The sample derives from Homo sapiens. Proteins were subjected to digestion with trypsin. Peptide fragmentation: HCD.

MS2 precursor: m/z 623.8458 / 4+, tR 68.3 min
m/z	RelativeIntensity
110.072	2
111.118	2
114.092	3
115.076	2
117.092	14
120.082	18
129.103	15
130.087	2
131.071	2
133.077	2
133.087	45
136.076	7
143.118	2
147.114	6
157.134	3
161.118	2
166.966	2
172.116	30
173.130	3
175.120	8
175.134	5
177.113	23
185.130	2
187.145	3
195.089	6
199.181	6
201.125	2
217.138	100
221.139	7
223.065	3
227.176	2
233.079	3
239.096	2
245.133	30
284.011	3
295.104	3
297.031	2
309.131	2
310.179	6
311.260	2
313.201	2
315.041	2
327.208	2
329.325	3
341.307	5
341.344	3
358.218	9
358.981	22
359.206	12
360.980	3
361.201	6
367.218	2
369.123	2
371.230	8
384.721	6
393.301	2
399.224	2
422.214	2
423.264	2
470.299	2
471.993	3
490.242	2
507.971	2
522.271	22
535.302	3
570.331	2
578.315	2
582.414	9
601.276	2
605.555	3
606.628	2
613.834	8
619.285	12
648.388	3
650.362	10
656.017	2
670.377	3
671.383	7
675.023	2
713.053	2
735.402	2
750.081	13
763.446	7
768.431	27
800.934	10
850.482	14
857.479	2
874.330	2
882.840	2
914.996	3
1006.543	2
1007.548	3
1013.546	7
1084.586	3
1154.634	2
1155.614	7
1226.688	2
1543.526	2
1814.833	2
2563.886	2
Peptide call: MILLGHNLGGFLAAAYSLKYPSR [confident]
PTMs: none
Chemical formula: C116H182N30O29S
Monoisotopic mass: 2491.3410 Da
Error: +5.3 ppm
Share of listed intensity explained: 46%
From protein: 1-acylglycerol-3-phosphate O-acyltransferase ABHD5 (ABHD5, Q8WTS1)
Precursor neutral mass: 2491.354 Da
Order not fixed by the main ion series: M1-I2, L4-N7, G9-F11, P21-S22
Ion assignments: 110.072 is immonium H | 120.082 is immonium F | 136.076 is immonium Y | 157.134 is internal LA-CO | 173.130 is internal SL-CO | 175.120 is y1 | 185.130 is internal LA | 195.089 is internal GH | 199.181 is internal IL-CO | 201.125 is internal SL | 217.138 is a2 | 227.176 is internal IL | 245.133 is b2 | 309.131 is internal GHN | 358.218 is b3 | 359.206 is y3 | 422.214 is internal LGHN | 522.271 is y4 | 578.315 is y10++ | 613.834 is y11++ | 650.362 is y5 | 670.377 is y12++ | 735.402 is y13-NH3++ | 750.081 is y21+++ | 763.446 is y6 | 800.934 is y15++ | 850.482 is y7 | 857.479 is y16++ | 1013.546 is y8 | 1084.586 is y9 | 1155.614 is y10